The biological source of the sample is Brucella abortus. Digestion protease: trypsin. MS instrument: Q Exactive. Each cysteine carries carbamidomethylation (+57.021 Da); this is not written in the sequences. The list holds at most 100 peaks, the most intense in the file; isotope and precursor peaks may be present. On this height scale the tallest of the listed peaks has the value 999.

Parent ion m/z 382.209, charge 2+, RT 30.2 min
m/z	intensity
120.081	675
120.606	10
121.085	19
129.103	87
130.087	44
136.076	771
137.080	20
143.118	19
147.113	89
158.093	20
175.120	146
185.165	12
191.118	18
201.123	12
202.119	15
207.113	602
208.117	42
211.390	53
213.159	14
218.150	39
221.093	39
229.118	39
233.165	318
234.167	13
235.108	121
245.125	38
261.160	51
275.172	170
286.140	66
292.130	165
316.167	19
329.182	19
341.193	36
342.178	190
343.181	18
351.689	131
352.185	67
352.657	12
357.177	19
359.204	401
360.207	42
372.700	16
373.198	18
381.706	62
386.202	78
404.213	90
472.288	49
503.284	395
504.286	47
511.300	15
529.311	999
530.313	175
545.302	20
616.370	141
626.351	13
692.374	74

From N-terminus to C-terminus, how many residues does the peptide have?
It contains 7 residues.

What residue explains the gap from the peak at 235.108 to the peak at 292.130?
The gap is 57.022, which matches glycine (G), residue mass 57.021.

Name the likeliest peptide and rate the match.
#1 AYGLPSR - near certain

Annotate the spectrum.
136.08,immonium Y
137.08,immonium Y M+1
158.09,y1-17
175.12,y1
207.11,a2
208.12,a2 M+1
221.09,internal YG
235.11,b2
245.13,y2-17
292.13,b3
341.19,y3-18
342.18,y3-17
343.18,y3-17 M+1
359.20,y3
360.21,y3 M+1
472.29,y4
511.30,y5-18
529.31,y5
530.31,y5 M+1
692.37,y6
Likely also present: FLVEGAK [z=2] - y1 147.11, y2 218.15, b2 261.16, y3 275.17, y4 404.21, y5 503.28, y6 616.37